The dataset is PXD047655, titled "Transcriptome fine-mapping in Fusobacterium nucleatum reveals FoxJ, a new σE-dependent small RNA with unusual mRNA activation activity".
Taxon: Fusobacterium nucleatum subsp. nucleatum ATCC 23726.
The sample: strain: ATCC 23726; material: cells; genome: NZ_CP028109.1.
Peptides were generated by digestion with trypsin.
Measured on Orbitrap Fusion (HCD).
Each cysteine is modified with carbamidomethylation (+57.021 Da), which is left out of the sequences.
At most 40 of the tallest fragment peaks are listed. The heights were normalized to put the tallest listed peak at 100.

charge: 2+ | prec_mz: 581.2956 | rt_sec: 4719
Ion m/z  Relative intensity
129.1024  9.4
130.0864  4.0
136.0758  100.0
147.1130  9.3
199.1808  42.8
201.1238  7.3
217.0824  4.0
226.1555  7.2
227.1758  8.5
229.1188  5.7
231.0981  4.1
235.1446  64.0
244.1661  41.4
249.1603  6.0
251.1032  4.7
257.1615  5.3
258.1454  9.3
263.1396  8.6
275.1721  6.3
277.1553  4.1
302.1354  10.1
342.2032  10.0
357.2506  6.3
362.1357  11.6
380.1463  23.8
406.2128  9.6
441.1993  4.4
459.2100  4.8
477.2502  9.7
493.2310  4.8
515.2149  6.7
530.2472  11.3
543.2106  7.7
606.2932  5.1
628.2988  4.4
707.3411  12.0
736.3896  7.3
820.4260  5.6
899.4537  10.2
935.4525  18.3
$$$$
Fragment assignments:
147.1130 y1 +K
244.1661 y2 +P
357.2506 y3 +L
736.3896 y6 +SEY
899.4537 y7 +Y
263.1396 b2 +YV
129.1024 y1-H2O
130.0864 y1-NH3
226.1555 y2-H2O
235.1446 a2
217.0824 internal-SE
249.1603 internal-YL-CO
251.1032 internal-YS
277.1553 internal-YL
362.1357 internal-YSE-H2O
380.1463 internal-YSE
493.2310 internal-SEYL
543.2106 internal-YSEY
136.0758 immonium Y
Suggested sequence: YVYSEYLPK
Posterior probability: 99%
Could also be: none
PTMs: none | Molecular formula: C57H80N10O16 | Matched intensity: 62% | Bond coverage: 5 of 8 | From protein: AlgX/AlgJ SGNH hydrolase-like domain-containing protein (HMPREF0397_1937, D5RFF2) | Protein positions: 143-151 | Residues whose order the peaks leave open: Y1-V2, S4-Y6
Another precursor seems to contribute: IIDITEAMQK/2 at m/z 581.31, with b2 227.1758, y2 275.1721, b3 342.2032, y3 406.2128, y4 477.2502, y5 606.2932, y6 707.3411, y7 820.4260, y8 935.4525